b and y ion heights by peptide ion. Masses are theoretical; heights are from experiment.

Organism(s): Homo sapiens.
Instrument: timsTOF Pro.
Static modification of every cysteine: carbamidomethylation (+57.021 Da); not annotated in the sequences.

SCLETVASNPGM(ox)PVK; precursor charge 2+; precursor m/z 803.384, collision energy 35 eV
248.070	549	b2
343.234	999	y3
490.197	892	b4
591.244	435	b5
644.344	371	y6
690.313	264	b6
758.387	735	y7
845.419	464	y8
848.382	300	b8
916.456	714	y9
962.425	335	b9
1015.524	442	y10
1116.572	557	y11
1245.614	314	y12

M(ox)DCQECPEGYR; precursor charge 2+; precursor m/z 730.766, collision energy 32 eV
263.070	351	b2
338.182	431	y2
395.204	919	y3
423.100	365	b3
524.246	705	y4
551.159	425	b4
621.299	999	y5
680.201	694	b5
781.330	694	y6
840.232	828	b6
910.372	445	y7
937.285	237	b7
1038.431	574	y8
1066.327	117	b8
1123.349	97	b9
1198.462	68	y9
1286.412	137	b10
1313.489	166	y10

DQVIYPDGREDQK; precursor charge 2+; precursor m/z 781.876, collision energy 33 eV
244.093	879	b2
343.161	999	b3
456.245	629	b4
619.309	971	b5
732.363	675	y6
847.390	435	y7
944.443	638	y8
1107.506	647	y9
1319.659	490	y11

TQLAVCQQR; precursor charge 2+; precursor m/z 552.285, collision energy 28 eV
230.114	279	b2
303.178	99	y2
343.198	41	b3
414.235	227	b4
431.236	119	y3
513.303	63	b5
591.267	255	y4
673.334	54	b6
690.335	414	y5
761.372	999	y6
801.392	78	b7
874.456	243	y7
1002.515	67	y8

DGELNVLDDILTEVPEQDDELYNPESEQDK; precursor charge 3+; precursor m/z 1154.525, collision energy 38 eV
262.140	428	y2
529.225	464	b5
606.273	642	y5
611.783	678	y10²⁺
628.294	685	b6
741.378	692	b7
832.368	500	y7
855.360	500	y14²⁺
856.405	278	b8
946.411	621	y8
968.408	999	y16²⁺
1017.942	514	y17²⁺
1082.464	464	y18²⁺
1084.516	621	b10
1132.988	492	y19²⁺
1189.530	464	y20²⁺
1197.600	271	b11
1222.559	435	y10
1427.690	335	b13
1526.758	136	b14

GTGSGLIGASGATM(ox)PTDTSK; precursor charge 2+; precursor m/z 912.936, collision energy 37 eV
360.151	983	b5
450.219	999	y4
473.235	585	b6
586.320	554	b7
648.320	453	y6
714.378	156	b9
795.355	890	y7
801.410	336	b10
1024.462	663	y10
1111.494	312	y11
1182.531	421	y12

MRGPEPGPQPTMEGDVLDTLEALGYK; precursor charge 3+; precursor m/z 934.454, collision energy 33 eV
571.266	999	b5
611.340	683	y11²⁺
680.361	353	y6
725.340	834	b7
733.332	924	b14²⁺
790.845	992	b15²⁺
793.445	781	y7
840.379	98	b16²⁺
896.921	511	b17²⁺
926.456	639	y17²⁺
950.451	668	b9
954.435	736	b18²⁺
990.485	841	y18²⁺
1009.520	293	y9
1061.501	751	b20²⁺
1116.049	398	y21²⁺
1161.541	909	b22²⁺
1221.672	428	y11
1257.607	90	y24²⁺

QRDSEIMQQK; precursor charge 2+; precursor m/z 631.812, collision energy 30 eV
275.171	593	y2
403.230	656	y3
534.270	999	y4
616.269	304	b5
647.354	468	y5
729.353	445	b6
860.393	507	b7
988.452	624	b8
1116.510	445	b9

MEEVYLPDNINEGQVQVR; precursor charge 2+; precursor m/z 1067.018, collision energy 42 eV
261.090	537	b2
390.133	322	b3
402.246	496	y3
489.201	503	b4
501.314	999	y4
652.265	543	b5
765.349	496	b6
815.437	577	y7
862.401	630	b7
929.480	583	y8
1156.607	342	y10
1204.555	154	b10
1368.687	329	y12

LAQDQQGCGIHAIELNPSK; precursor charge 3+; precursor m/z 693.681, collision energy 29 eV
331.198	892	y3
445.241	563	y4
556.273	999	b5
589.830	865	y11²⁺
640.296	496	b12²⁺
684.331	429	b6
698.356	409	y13²⁺
800.451	711	y7
883.928	892	y16²⁺
947.957	490	y17²⁺
1008.547	255	y9

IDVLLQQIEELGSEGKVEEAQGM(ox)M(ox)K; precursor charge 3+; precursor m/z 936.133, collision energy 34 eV
328.187	711	b3
441.271	999	b4
554.355	312	b5
682.413	919	b6
756.837	424	y14²⁺
810.472	360	b7
877.900	336	y16²⁺
923.556	583	b8
942.422	623	y17²⁺
955.386	336	y8
1062.993	536	y19²⁺
1127.022	623	y20²⁺
1183.564	519	y21²⁺
1240.106	176	y22²⁺
1351.747	360	b12

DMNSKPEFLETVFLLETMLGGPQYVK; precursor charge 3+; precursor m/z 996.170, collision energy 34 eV
634.356	453	y5
691.377	999	y6
748.399	907	y7
826.405	193	b14²⁺
861.483	269	y8
992.523	109	y9
997.993	546	b17²⁺
1093.571	176	y10
1120.055	839	b19²⁺
1148.566	193	b20²⁺

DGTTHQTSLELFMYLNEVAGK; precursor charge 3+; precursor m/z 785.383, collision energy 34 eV
275.171	268	y3
374.240	184	y4
414.678	290	b8²⁺
447.240	215	y8²⁺
471.220	268	b9²⁺
503.282	88	y5
512.210	206	b5
512.760	200	y9²⁺
535.741	999	b10²⁺
586.294	314	y10²⁺
592.283	193	b11²⁺
617.325	410	y6
640.269	116	b6
642.836	228	y11²⁺
665.817	237	b12²⁺
707.358	220	y12²⁺
730.409	327	y7
731.338	191	b13²⁺
741.316	233	b7
812.869	145	b14²⁺
828.348	268	b8
893.473	329	y8
926.433	180	b16²⁺
941.432	217	b9
990.954	250	b17²⁺
1024.513	288	y9
1040.488	176	b18²⁺
1070.475	103	b10
1171.582	235	y10
1183.559	228	b11
1284.666	42	y11
1330.627	165	b12
1413.708	191	y12

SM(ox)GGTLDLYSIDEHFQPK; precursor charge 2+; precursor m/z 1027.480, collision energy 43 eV
244.166	999	y2
678.276	722	b7
900.421	406	y7
1100.537	851	y9
1376.684	544	y11